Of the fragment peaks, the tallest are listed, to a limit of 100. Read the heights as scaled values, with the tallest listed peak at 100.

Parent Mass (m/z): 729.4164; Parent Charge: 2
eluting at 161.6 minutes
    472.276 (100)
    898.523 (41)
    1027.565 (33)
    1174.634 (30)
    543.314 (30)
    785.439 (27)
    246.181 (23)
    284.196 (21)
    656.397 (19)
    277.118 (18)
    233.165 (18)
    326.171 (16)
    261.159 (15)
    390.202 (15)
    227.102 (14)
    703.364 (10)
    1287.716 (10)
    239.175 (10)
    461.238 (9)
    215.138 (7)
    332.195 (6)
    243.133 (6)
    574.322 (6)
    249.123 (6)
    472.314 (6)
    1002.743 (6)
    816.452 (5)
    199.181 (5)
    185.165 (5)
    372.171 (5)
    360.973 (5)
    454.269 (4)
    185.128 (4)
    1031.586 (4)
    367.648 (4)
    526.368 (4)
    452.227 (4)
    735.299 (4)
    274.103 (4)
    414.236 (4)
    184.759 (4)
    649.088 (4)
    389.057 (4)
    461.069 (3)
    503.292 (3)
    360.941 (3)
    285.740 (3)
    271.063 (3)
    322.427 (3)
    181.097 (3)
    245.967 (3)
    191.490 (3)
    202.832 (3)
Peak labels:
y2 +VK: 246.181
y4 +PE: 472.276
y5 +A: 543.314
y6 +L: 656.397
y7 +E: 785.439
y8 +L: 898.523
y9 +E: 1027.565
y10 +F: 1174.634
y11 +L: 1287.716
b3 +VAL: 284.196
y4-H2O: 454.269
internal AL: 185.128
internal EL-CO: 215.138
internal PE: 227.102
internal LF-CO: 233.165
internal EL: 243.133
internal FE-CO: 249.123
internal LF: 261.159
internal FE: 277.118
internal PEV: 326.171
internal ALF: 332.195
internal LFE: 390.202
internal ALFE: 461.238
Best candidate: VALFELELAPEVK [0.99]
Mass error: +0.4 ppm; Matched intensity: 78%; Bond coverage: 9 of 12; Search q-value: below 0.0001; Source protein: DNA translocase FtsK (ftsK, Q8KBK0); Stretches of unproven order: V1-A2, P10-E11, V12-K13

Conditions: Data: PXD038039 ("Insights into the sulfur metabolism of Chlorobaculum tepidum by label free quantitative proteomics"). The biological source of the sample is Chlorobaculum tepidum TLS. Proteolysis: trypsin. Ion dissociation was performed by HCD.